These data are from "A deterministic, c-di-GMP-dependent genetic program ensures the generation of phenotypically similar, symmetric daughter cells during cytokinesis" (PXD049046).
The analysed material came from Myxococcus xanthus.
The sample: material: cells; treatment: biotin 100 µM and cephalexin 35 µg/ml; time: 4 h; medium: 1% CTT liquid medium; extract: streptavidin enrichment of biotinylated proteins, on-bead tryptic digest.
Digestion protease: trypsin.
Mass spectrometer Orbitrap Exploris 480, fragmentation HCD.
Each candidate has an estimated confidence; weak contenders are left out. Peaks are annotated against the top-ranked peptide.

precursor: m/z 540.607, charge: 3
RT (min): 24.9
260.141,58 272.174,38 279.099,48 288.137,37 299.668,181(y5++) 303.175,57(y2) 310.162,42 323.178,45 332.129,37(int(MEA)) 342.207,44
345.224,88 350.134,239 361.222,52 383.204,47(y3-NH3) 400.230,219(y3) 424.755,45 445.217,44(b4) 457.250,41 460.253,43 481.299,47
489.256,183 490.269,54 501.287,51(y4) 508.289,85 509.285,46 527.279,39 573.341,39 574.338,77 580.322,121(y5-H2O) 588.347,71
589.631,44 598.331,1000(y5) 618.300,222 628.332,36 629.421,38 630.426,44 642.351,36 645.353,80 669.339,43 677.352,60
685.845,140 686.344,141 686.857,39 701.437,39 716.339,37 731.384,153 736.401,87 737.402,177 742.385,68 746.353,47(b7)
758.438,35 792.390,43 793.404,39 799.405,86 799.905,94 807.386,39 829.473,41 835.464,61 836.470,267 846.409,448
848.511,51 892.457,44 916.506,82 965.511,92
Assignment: LMEAVDSYIPTPQR - 90%
Formula: C71H114N18O23S
Share of listed intensity explained: 29%
Bonds covered: 6 of 13
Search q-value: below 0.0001
Precursor neutral mass: 1618.799 Da
Order taken from the database: L1-A4, V5-S7, Y8-I9, Q13-R14